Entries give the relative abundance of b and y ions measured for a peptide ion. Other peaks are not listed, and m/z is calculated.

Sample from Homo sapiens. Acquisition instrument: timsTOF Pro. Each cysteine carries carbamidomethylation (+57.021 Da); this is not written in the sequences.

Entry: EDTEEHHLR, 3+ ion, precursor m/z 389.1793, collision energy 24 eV
281.664   469 (y(4)++), 288.203   595 (y(2)+), 410.707   640 (y(6)++), 425.262   1000 (y(3)+), 461.230   964 (y(7)++), 518.744   423 (y(8)++), 562.321   658 (y(4)+), 691.363   648 (y(5)+), 820.406   117 (y(6)+)

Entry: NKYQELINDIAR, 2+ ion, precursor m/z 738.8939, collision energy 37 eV
243.145   852 (b(2)+), 246.156   271 (y(2)+), 359.240   593 (y(3)+), 406.208   1000 (b(3)+), 474.267   284 (y(4)+), 534.267   593 (b(4)+), 588.310   1000 (y(5)+), 663.310   926 (b(5)+), 701.394   642 (y(6)+), 776.394   346 (b(6)+),
814.478   766 (y(7)+), 889.478   938 (b(7)+), 943.521   741 (y(8)+), 1003.521   123 (b(8)+), 1071.579   889 (y(9)+), 1118.548   123 (b(9)+), 1234.643   729 (y(10)+)

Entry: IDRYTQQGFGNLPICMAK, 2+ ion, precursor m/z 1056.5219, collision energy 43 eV
349.190   841 (y(3)+), 509.221   1000 (y(4)+), 622.305   614 (y(5)+), 719.358   250 (y(6)+), 946.485   250 (y(8)+), 1003.506   545 (y(9)+), 1393.686   932 (b(12)+), 1603.823   500 (b(14)+)

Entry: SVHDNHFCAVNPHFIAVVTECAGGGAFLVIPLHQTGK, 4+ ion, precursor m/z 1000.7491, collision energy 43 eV
324.167   445 (b(3)+), 390.722   681 (y(7)++), 433.241   244 (y(4)+), 439.194   92 (b(4)+), 447.264   260 (y(8)++), 553.237   319 (b(5)+), 553.340   1000 (y(10)++), 570.299   513 (y(5)+), 584.254   479 (b(10)++), 626.874   622 (y(11)++),
683.383   210 (y(6)+), 689.802   361 (b(12)++), 719.414   588 (y(14)++), 747.925   773 (y(15)++), 758.331   378 (b(13)++), 780.436   437 (y(7)+), 783.444   336 (y(16)++), 831.865   84 (b(14)++), 837.364   177 (b(7)+), 863.459   462 (y(17)++),
888.407   723 (b(15)++), 893.520   370 (y(8)+), 923.926   412 (b(16)++), 973.460   92 (b(17)++), 992.589   92 (y(9)+), 1022.994   630 (b(18)++), 1073.518   555 (b(19)++), 1105.673   235 (y(10)+), 1138.039   294 (b(20)++), 1167.500   311 (b(10)+),
1169.633   244 (y(23)++), 1218.055   84 (b(21)++), 1243.167   168 (y(24)++), 1252.741   202 (y(11)+), 1253.573   202 (b(22)++), 1282.084   84 (b(23)++), 1374.624   613 (b(26)++), 1417.245   378 (y(27)++), 1448.158   286 (b(27)++)

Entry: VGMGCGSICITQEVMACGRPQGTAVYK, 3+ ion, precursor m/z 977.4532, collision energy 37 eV
291.168   143 (y(5)++), 310.176   157 (y(2)+), 345.159   371 (b(4)+), 505.190   386 (b(5)+), 654.330   343 (y(12)++), 719.850   771 (y(13)++), 948.459   1000 (y(17)++), 1005.001   700 (y(18)++), 1085.016   543 (y(19)++), 1141.558   143 (y(20)++),
1185.074   986 (y(21)++), 1213.585   371 (y(22)++), 1293.600   400 (y(23)++)

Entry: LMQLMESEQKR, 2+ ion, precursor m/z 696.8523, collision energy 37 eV
245.132   220 (b(2)+), 303.214   118 (y(2)+), 373.190   1000 (b(3)+), 431.272   445 (y(3)+), 486.274   604 (b(4)+), 560.315   233 (y(4)+), 617.315   233 (b(5)+), 647.347   526 (y(5)+), 746.358   118 (b(6)+), 776.390   902 (y(6)+),
907.430   698 (y(7)+), 1020.514   359 (y(8)+), 1148.573   200 (y(9)+), 1279.613   147 (y(10)+)